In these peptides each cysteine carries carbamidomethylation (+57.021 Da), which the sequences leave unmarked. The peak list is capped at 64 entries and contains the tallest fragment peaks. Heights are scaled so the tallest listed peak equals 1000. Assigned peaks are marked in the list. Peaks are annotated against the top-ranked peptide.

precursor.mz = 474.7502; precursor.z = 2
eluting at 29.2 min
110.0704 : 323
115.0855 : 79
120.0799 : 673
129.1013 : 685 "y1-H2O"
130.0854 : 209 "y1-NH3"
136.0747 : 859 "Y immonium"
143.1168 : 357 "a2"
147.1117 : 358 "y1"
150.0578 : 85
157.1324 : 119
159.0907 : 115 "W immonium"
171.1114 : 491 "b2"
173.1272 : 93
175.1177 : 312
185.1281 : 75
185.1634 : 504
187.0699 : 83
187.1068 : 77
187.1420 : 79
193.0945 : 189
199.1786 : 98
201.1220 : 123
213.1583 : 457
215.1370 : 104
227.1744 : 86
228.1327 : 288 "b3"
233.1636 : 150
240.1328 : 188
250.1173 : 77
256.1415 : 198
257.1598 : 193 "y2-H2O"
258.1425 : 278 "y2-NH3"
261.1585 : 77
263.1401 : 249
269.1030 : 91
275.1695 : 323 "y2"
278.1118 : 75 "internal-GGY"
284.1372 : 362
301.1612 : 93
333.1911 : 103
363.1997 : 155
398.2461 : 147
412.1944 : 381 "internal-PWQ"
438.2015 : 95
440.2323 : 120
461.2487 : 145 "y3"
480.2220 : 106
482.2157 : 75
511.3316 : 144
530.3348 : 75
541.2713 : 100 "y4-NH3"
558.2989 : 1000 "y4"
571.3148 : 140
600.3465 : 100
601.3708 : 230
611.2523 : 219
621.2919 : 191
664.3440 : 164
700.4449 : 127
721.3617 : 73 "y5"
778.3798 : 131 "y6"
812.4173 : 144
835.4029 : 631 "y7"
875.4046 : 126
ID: LGGYPWQK (almost certain, 99%)
Chemical formula: C46H65N11O11 | Mass error: -0.7 ppm | Intensity explained: 47% | Bond coverage: 7 of 7

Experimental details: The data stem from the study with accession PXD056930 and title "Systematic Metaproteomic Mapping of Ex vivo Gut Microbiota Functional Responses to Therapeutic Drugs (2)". The sample: organism: human gut metagenome; material: feces (ex vivo cultured gut microbiota). Peptides were generated by digestion with trypsin. Instrument: Orbitrap Exploris 480; fragmentation: HCD.